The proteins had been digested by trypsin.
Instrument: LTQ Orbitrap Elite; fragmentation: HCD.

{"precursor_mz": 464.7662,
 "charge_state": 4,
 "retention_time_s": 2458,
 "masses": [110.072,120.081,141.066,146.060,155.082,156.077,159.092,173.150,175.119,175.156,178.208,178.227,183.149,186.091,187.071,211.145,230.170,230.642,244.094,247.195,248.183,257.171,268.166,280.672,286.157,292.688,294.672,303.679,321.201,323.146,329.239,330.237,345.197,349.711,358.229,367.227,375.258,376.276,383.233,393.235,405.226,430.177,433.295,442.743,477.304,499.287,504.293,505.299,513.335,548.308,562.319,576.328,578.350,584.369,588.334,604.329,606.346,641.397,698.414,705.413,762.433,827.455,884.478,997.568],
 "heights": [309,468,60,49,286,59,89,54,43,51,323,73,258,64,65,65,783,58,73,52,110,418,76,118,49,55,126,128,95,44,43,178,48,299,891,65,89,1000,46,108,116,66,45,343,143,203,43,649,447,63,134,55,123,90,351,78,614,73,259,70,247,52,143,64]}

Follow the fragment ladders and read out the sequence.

The neutral mass calculated from the precursor m/z 464.7662 and charge 4+ is 1855.036 Da.

From a start of water plus a proton (19.018), the y ions read from the C-terminal end:
y1 376.276: +357.258 = K(+229.16)
y2 513.335: +137.059 = H
y3 584.369: +71.034 = A
y4 641.397: +57.028 = G
y5 698.414: +57.017 = G
y6 827.455: +129.041 = E
y7 884.478: +57.023 = G
y8 997.568: +113.090 = L/I
From: last y ion; to: whole peptide (MH+); difference: 858.47 = a stretch of undetermined residues

b series, read from the N-terminus, beginning at a proton (1.007):
b1 358.229: +357.222 = Q with the terminal +229.16
b2 505.299: +147.070 = F
b3 606.346: +101.047 = T
b4 705.413: +99.067 = V
b5 762.433: +57.020 = G

From b 762.433, y 997.568 and the neutral mass: 97.05 = P

The peptide in the match is [TMT6plex]-QFTVGPLGEGGAHK[TMT6plex], at 1855.036 Da by calculation. The steps do not tell L from I, so the letters chosen there are not shown by the ladders.

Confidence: 0.99
Labelled peaks: 376.276 is y1+; 513.335 is y2+; 257.171 is y2++; 584.369 is y3+; 292.688 is y3++; 641.397 is y4+; 321.201 is y4++; 698.414 is y5+; 349.711 is y5++; 827.455 is y6+; 884.478 is y7+; 442.743 is y7++; 997.568 is y8+; 499.287 is y8++; 576.328 is y10++; 358.229 is b1+; 505.299 is b2+; 606.346 is b3+; 705.413 is b4+; 762.433 is b5+; 405.226 is y6-H2O++; 588.334 is b3-H2O+; 330.237 is a1+; 477.304 is a2+; 578.350 is a3+; 155.082 is int GP; 183.149 is int PL-CO; 187.071 is int GE; 211.145 is int PL; 244.094 is int GEG; 268.166 is int GPL; 323.146 is int GGAH; 110.072 is imm(H); 120.081 is imm(F); 230.170 is whole tag